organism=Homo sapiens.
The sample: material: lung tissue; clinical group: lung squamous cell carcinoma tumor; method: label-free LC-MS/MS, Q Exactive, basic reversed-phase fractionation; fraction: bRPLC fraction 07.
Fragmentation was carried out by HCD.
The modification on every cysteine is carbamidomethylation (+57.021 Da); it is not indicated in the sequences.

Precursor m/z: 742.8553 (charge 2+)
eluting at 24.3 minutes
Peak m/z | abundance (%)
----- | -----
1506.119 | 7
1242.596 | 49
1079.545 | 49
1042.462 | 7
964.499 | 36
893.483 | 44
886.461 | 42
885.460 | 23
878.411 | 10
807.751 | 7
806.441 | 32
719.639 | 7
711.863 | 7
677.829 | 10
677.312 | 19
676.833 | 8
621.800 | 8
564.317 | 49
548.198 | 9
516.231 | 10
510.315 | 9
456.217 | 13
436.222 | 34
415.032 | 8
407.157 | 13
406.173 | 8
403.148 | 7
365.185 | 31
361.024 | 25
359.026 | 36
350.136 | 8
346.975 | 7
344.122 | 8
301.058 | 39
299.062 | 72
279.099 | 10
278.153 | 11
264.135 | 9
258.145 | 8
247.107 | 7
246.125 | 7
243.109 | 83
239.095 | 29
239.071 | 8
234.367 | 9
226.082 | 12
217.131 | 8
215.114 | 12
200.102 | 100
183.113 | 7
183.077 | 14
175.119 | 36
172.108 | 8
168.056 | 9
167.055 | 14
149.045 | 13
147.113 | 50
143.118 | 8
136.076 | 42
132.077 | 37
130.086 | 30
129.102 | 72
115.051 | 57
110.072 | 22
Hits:
* (+43.01)-AQYDASELKASMK (confidence 0.99)
Calculated monoisotopic mass: 1483.6977 Da
Intensity explained: 52%
Backbone bonds with an ion: 11 of 12
Observed mass: 1483.696 Da
Residues whose order the peaks leave open: E7-L8
Fragment assignments:
243.109 b2
129.102 y1-H2O
115.051 b1
147.113 y1
1242.596 y11
564.317 y5
1079.545 y10
893.483 y8
136.076 imm Y
964.499 y9
436.222 y4
806.441 y7
365.185 y3
130.086 y1-NH3
677.312 y12-NH3++
407.157 internal-QYD
226.082 b2-NH3
215.114 a2
278.153 y2
279.099 internal-YD
676.833 y12-H2O++
406.173 b3
621.800 y11++
350.136 internal-YDA
403.148 internal-DASE